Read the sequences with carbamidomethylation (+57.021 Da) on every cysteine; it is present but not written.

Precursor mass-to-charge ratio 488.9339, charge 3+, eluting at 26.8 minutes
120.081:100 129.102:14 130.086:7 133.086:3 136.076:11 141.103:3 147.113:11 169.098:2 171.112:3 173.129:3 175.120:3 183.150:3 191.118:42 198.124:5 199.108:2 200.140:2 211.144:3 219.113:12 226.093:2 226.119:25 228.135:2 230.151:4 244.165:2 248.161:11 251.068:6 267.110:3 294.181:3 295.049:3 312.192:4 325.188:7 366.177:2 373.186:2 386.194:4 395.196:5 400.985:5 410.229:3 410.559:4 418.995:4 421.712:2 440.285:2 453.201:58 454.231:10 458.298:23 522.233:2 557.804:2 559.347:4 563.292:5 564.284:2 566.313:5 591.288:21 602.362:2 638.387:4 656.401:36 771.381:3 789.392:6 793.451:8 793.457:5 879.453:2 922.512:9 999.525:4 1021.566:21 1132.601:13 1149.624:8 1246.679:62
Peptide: FAPQVEHPTPLTK, 0.99
Modifications: none
Formula: C68H105N17O19
Calculated mass: 1463.7773 Da
Mass error: +1.8 ppm
Bond coverage: 9 of 12
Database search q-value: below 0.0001
Source protein: Nephrin (NPHS1, O60500)
Neutral mass: 1463.780 Da
Residues whose order the peaks leave open: F1-A2, V5-E6, P10-L11
Explained peaks: 120.08 imm F, 129.10 y(1)-H2O, 130.09 y(1)-NH3, 141.10 internal AP-CO, 147.11 y(1), 169.10 internal AP, 171.11 internal PT-CO, 183.15 internal PL-CO, 191.12 a(2), 198.12 internal PQ-CO, 199.11 internal PT, 200.14 internal QV-CO, 211.14 internal PL, 219.11 b(2), 226.12 internal PQ, 228.14 internal QV, 230.15 y(2)-H2O, 248.16 y(2), 267.11 internal EH, 294.18 internal TPL-H2O, 312.19 internal TPL, 325.19 internal PQV, 366.18 internal VEH, 440.29 y(4)-H2O, 454.23 internal PQVE, 458.30 y(4), 559.35 y(5), 566.31 y(10)-H2O++, 591.29 internal PQVEH, 638.39 y(6)-H2O, 656.40 y(6), 793.46 y(7), 1021.57 y(9), 1132.60 y(10)-NH3, 1149.62 y(10), 1246.68 y(11)

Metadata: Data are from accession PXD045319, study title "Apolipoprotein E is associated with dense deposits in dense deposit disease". Species sampled: Homo sapiens. Experimental condition: material: laser-microdissected glomeruli (FFPE kidney biopsy). Cleaved with trypsin.